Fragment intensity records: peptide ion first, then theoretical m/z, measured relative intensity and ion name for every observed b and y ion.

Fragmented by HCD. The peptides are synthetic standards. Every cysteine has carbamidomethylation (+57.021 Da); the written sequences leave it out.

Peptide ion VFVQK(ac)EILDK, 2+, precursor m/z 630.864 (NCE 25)
[
147.113 , 7 [y1+]
247.144 , 83 [b2+]
262.140 , 24 [y2+]
346.213 , 17 [b3+]
375.224 , 18 [y3+]
458.261 , 15 [y7++]
474.271 , 6 [b4+]
488.308 , 9 [y4+]
507.795 , 73 [y8++]
581.329 , 29 [y9++]
617.350 , 16 [y5+]
644.377 , 6 [b5+]
773.419 , 7 [b6+]
787.456 , 40 [y6+]
886.503 , 11 [b7+]
915.515 , 64 [y7+]
999.587 , 7 [b8+]
1014.583 , 100 [y8+]
1114.614 , 4 [b9+]
1161.651 , 12 [y9+]
]

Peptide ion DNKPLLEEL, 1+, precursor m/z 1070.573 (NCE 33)
[
132.102 , 5 [y1+]
230.077 , 7 [b2+]
261.145 , 8 [y2+]
358.172 , 15 [b3+]
390.187 , 4 [y3+]
455.225 , 13 [b4+]
503.271 , 5 [y4+]
568.309 , 20 [b5+]
681.393 , 32 [b6+]
713.408 , 100 [y6+]
810.436 , 17 [b7+]
841.503 , 17 [y7+]
939.478 , 10 [b8+]
955.546 , 11 [y8+]
]

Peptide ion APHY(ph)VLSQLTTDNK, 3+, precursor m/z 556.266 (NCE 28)
[
147.113 , 16 [y1+]
169.097 , 3 [b2+]
261.156 , 32 [y2+]
324.631 , 3 [b5++]
376.183 , 14 [y3+]
381.173 , 4 [b6++]
424.689 , 10 [b7++]
477.230 , 34 [y4+]
488.718 , 4 [b8++]
549.186 , 4 [b4+]
578.278 , 100 [y5+]
648.254 , 25 [b5+]
691.362 , 58 [y6+]
761.338 , 42 [b6+]
848.370 , 13 [b7+]
906.453 , 11 [y8+]
976.429 , 27 [b8+]
]

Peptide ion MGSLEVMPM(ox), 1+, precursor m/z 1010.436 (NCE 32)
[
166.053 , 12 [y1+]
189.069 , 2 [b2+]
263.106 , 100 [y2+]
276.101 , 8 [b3+]
389.185 , 4 [b4+]
394.146 , 21 [y3+]
518.228 , 15 [b5+]
617.296 , 10 [b6+]
748.337 , 2 [b7+]
]

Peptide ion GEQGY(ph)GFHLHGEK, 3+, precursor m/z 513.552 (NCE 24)
[
147.113 , 4 [y1+]
187.071 , 32 [b2+]
315.130 , 5 [b3+]
333.177 , 3 [y3+]
360.693 , 2 [y6++]
462.738 , 4 [y8++]
470.236 , 4 [y4+]
583.320 , 2 [y5+]
584.253 , 8 [y9++]
612.763 , 100 [y10++]
676.793 , 37 [y11++]
720.379 , 2 [y6+]
]

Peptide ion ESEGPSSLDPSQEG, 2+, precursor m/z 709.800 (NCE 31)
[
205.082 , 22 [y2+]
217.082 , 13 [b2+]
333.140 , 21 [y3+]
403.146 , 10 [b4+]
420.173 , 8 [y4+]
517.225 , 100 [y5+]
632.252 , 22 [y6+]
674.263 , 11 [b7+]
787.347 , 19 [b8+]
902.374 , 49 [b9+]
1016.453 , 8 [y10+]
]

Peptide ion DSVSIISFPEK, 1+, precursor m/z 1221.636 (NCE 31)
[
147.113 , 8 [y1+]
203.066 , 4 [b2+]
276.155 , 7 [y2+]
302.135 , 9 [b3+]
373.208 , 100 [y3+]
389.167 , 26 [b4+]
502.251 , 16 [b5+]
520.277 , 41 [y4+]
607.309 , 37 [y5+]
615.335 , 10 [b6+]
702.367 , 6 [b7+]
720.393 , 19 [y6+]
833.477 , 3 [y7+]
849.435 , 3 [b8+]
920.509 , 4 [y8+]
]

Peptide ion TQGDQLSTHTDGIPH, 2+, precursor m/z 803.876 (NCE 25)
[
156.077 , 9 [y1+]
230.114 , 11 [b2+]
253.130 , 100 [y2+]
287.135 , 2 [b3+]
366.214 , 1 [y3+]
402.162 , 5 [b4+]
423.235 , 8 [y4+]
530.221 , 3 [b5+]
538.262 , 3 [y5+]
603.299 , 5 [y11++]
621.273 , 2 [b12++]
639.310 , 4 [y6+]
643.305 , 4 [b6+]
660.813 , 3 [y12++]
677.815 , 2 [b13++]
689.323 , 15 [y13++]
726.342 , 3 [b14++]
730.337 , 2 [b7+]
753.353 , 3 [y14++]
776.369 , 6 [y7+]
831.384 , 1 [b8+]
877.416 , 5 [y8+]
964.448 , 14 [y9+]
968.443 , 4 [b9+]
1069.491 , 3 [b10+]
1077.532 , 6 [y10+]
1184.518 , 8 [b11+]
1205.591 , 3 [y11+]
1241.539 , 4 [b12+]
1320.618 , 1 [y12+]
1354.623 , 55 [b13+]
1377.639 , 9 [y13+]
]

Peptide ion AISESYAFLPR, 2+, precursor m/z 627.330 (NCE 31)
[
175.119 , 4 [y1+]
185.128 , 26 [b2+]
272.172 , 22 [y2+]
385.256 , 13 [y3+]
401.203 , 1 [b4+]
532.324 , 23 [y4+]
603.361 , 33 [y5+]
766.425 , 28 [y6+]
853.457 , 55 [y7+]
982.488 , 18 [b9+]
1069.531 , 100 [y9+]
1079.541 , 1 [b10+]
]

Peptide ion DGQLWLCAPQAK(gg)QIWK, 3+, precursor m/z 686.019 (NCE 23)
[
147.113 , 4 [y1+]
173.056 , 6 [b2+]
301.114 , 42 [b3+]
333.192 , 3 [y2+]
414.198 , 20 [b4+]
556.814 , 20 [y8++]
592.333 , 9 [y9++]
600.278 , 12 [b5+]
672.348 , 32 [y10++]
713.362 , 7 [b6+]
728.890 , 60 [y11++]
816.473 , 3 [y5+]
821.930 , 100 [y12++]
873.392 , 2 [b7+]
878.472 , 57 [y13++]
887.510 , 2 [y6+]
942.501 , 3 [y14++]
1112.621 , 16 [y8+]
1183.658 , 4 [y9+]
1343.689 , 2 [y10+]
]

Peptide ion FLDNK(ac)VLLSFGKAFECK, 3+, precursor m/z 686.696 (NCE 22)
[
261.160 , 13 [b2+]
307.143 , 4 [y2+]
376.187 , 3 [b3+]
537.258 , 5 [y9++]
593.800 , 3 [y10++]
650.342 , 4 [y11++]
654.292 , 1 [y5+]
660.335 , 1 [b5+]
699.876 , 11 [y12++]
784.929 , 4 [y13++]
841.950 , 11 [y14++]
876.472 , 1 [b15++]
899.464 , 100 [y15++]
956.006 , 9 [y16++]
956.487 , 4 [b16++]
]

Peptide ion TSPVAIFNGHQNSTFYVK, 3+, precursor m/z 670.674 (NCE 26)
[
147.113 , 4 [y1+]
189.087 , 17 [b2+]
246.181 , 4 [y2+]
385.208 , 2 [b4+]
409.245 , 2 [y3+]
562.280 , 2 [y9++]
590.791 , 2 [y10++]
647.812 , 8 [y11++]
721.347 , 25 [y12++]
744.393 , 4 [y6+]
777.889 , 27 [y13++]
813.407 , 100 [y14++]
858.436 , 6 [y7+]
862.941 , 25 [y15++]
911.468 , 62 [y16++]
986.494 , 4 [y8+]
]

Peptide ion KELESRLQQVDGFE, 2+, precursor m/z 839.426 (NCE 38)
[
148.060 , 81 [y1+]
258.145 , 37 [b2+]
295.129 , 81 [y2+]
371.229 , 19 [b3+]
492.777 , 48 [b8++]
500.271 , 15 [b4+]
556.807 , 67 [b9++]
663.854 , 11 [b11++]
743.405 , 67 [b6+]
984.547 , 100 [b8+]
1112.606 , 44 [b9+]
1178.580 , 41 [y10+]
1307.623 , 22 [y11+]
1326.701 , 33 [b11+]
1383.723 , 26 [b12+]
1420.707 , 26 [y12+]
]